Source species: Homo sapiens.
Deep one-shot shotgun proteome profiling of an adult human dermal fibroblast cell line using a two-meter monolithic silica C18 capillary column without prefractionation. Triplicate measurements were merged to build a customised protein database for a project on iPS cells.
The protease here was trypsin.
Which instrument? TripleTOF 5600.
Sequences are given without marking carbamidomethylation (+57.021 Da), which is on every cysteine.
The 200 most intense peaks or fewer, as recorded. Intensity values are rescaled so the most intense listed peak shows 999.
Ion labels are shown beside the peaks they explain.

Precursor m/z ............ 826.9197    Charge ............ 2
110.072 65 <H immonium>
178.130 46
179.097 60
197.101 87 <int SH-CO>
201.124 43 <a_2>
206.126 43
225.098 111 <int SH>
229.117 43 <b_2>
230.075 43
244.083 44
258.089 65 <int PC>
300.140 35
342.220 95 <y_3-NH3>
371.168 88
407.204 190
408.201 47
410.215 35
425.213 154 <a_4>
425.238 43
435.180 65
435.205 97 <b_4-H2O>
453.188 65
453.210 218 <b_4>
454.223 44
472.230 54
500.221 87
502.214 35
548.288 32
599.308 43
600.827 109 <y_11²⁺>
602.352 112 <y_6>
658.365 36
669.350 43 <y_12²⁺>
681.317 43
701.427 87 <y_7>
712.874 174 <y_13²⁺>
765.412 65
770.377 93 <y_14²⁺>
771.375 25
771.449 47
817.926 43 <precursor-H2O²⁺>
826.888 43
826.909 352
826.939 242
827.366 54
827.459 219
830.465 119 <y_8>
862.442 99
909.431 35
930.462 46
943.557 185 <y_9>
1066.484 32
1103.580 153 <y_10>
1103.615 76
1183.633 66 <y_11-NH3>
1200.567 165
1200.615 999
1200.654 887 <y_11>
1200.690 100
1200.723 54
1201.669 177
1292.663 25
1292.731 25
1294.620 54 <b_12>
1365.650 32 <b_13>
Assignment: LDSHPCLEVTAAALR
Assignment confidence: 99%
Lower-ranked matches: none
Modified residues: only the fixed ones
Monoisotopic mass: 1651.8352 Da
Intensity explained: 44%
From protein: Aminopeptidase B (RNPEP, Q9H4A4)
Position in protein: 80-94
Species: Homo sapiens